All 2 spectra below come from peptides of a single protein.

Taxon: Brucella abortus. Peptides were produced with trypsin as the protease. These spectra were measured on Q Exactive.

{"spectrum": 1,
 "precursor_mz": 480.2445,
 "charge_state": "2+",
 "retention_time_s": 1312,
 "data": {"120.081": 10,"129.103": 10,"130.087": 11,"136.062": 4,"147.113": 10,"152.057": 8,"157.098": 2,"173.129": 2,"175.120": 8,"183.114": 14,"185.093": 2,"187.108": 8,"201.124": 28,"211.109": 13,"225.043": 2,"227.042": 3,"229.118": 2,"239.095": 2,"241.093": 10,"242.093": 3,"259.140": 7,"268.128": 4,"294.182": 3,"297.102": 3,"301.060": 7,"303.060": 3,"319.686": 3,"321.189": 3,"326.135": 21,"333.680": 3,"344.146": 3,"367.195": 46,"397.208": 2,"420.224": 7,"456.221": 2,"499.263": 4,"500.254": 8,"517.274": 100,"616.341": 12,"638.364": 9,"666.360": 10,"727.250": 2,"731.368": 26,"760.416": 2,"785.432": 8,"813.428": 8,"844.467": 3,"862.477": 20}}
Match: EVDVPSASR (99%)
Assigned peaks:
y1 175.120
y4 420.224
y5 517.274
y5 2+ 259.140
y6 616.341
y7 731.368
b2 229.118
b3 344.146
y5-H2O 499.263
b2-H2O 211.109
b3-H2O 326.135
a2 201.124
int PS-CO 157.098
int PS 185.093

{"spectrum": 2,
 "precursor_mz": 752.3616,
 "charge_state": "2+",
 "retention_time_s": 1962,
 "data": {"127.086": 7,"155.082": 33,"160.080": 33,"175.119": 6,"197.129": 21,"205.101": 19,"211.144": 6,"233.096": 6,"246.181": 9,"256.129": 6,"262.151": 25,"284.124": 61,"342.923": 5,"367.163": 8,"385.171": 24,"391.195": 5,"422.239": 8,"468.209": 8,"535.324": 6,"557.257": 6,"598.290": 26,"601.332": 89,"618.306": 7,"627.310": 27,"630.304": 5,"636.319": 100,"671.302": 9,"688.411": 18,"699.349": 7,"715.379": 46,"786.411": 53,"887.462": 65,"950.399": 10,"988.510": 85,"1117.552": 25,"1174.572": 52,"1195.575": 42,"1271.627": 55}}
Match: MTPGETTANPIESR (99%)
Assigned peaks:
y1 175.119
y2 262.151
y3 391.195
y5 601.332
y6 715.379
y7 786.411
y8 887.462
y9 988.510
y10 1117.552
y11 1174.572
y12 1271.627
y12 2+ 636.319
b2 233.096
y12-H2O 2+ 627.310
a2 205.101
int PG-CO 127.086
int PG 155.082
int PI 211.144
int TPG 256.129
int PGE 284.124
int TPGE 385.171
int PGETTA 557.257

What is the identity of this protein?
Parvulin-like PPIase (BruAb2_0886, Q577B0).

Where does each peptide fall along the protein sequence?
EVDVPSASR (129-137), MTPGETTANPIESR (233-246).

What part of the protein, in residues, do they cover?
Of 311 residues, they cover 23 (7%).